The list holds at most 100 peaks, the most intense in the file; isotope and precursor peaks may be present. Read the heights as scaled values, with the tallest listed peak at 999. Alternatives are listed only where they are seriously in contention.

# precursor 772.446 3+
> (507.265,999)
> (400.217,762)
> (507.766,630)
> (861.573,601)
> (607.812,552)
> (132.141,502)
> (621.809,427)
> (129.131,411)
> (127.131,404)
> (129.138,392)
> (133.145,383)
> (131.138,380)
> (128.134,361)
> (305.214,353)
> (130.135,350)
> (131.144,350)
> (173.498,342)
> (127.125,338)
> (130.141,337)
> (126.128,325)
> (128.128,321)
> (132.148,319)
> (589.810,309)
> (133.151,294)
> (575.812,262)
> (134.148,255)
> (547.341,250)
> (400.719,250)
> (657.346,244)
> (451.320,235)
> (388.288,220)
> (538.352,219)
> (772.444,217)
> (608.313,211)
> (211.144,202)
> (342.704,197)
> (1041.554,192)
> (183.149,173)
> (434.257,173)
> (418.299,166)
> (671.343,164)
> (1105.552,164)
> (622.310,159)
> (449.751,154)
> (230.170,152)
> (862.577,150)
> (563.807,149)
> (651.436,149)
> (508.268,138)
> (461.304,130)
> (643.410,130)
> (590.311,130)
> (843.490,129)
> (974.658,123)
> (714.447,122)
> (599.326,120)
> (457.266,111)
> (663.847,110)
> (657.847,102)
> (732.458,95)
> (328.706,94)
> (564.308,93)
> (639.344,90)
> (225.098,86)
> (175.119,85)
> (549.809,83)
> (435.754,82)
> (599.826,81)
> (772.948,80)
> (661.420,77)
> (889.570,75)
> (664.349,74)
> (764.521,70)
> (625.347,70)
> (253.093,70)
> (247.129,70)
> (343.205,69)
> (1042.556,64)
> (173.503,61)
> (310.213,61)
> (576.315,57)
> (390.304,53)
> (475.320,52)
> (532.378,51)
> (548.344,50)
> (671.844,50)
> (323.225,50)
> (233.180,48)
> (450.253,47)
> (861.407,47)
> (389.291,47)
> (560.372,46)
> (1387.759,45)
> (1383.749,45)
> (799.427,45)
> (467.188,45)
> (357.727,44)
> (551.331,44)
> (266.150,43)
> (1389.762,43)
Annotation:
451.320: y1 +K[+304.2071]
538.352: y2 +S
651.436: y3 +L
764.521: y4 +L
861.573: y5 +P
974.658: y6 +I
418.299: b1 +[+304.2071]-L
475.320: b2 +G
643.410: b4 +PA
714.447: b5 +A
843.490: b6 +E
1105.552: b8 +M[+15.9949]D
621.809: b9(2+) +H
671.343: b10(2+) +V
1041.554: b8-64
390.304: a1
772.444: parent(3+)
310.213: internal VIP
305.214: tag ion
126.128: reporter ion
127.125: reporter ion
127.131: reporter ion
128.128: reporter ion
128.134: reporter ion
129.131: reporter ion
129.138: reporter ion
130.135: reporter ion
130.141: reporter ion
131.138: reporter ion
131.144: reporter ion
132.141: reporter ion
132.148: reporter ion
133.145: reporter ion
133.151: reporter ion
134.148: reporter ion
622.310: b9(2+) iso1
671.844: b10(2+) iso1
862.577: y5 iso1
1042.556: b8-64 iso1
Top candidate: [+304.2071]-LGPAAEM[+15.9949]DHVIPLLSK[+304.2071] 99%
Explained intensity: 51%; Cleavages seen: 13 of 15; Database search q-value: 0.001; Source protein: Kalirin (Kalrn, P97924); Location: 1012-1027; Taxon: Rattus norvegicus; Observed mass: 2314.316 Da

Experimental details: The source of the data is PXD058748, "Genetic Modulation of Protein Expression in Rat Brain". Material from Rattus norvegicus was analysed. Sample details: material: whole brain. Digest: trypsin. Run on Orbitrap Fusion, fragmented with HCD.